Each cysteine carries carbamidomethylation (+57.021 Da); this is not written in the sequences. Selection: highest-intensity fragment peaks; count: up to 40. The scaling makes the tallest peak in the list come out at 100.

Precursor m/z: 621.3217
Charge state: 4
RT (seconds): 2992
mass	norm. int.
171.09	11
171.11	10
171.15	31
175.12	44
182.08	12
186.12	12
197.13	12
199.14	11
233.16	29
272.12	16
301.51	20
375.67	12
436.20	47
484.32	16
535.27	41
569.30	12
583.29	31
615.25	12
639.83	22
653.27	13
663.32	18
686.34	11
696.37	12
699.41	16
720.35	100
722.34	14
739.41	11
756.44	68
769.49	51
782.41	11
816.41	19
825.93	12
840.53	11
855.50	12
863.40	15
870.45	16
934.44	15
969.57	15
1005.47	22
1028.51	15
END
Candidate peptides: {"FLDAGDRGPVHLLGNSLGGAVCTR": "high"}
PTMs: only the fixed ones; Chemical formula: C106H172N34O33S; Backbone bonds with an ion: 10 of 23; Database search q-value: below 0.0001
Ions assigned:
- 720.35: y7
- 436.20: y3
- 175.12: y1
- 535.27: y4
- 583.29: b11(2+)
- 233.16: a2
- 639.83: b12(2+)
- 816.41: y8-17
- 663.32: y6
- 1028.51: b10
- 197.13: int(PV)
- 696.37: b13(2+)
- 825.93: y16(2+)
- 171.11: int(LG)
Looks chimeric with: MRYDSPLAAVGNTPLVR, charge 3, m/z 620.67; its peaks: y4 484.32, b5 653.27, y6 699.41, y7 756.44, y8 855.50, b7 863.40, b8 934.44, b9 1005.47

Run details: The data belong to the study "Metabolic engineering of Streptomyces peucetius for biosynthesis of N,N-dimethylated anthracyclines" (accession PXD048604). Origin (species): Streptomyces peucetius subsp. caesius. The protease here was trypsin. MS instrument: Q Exactive HF | fragmentation: HCD.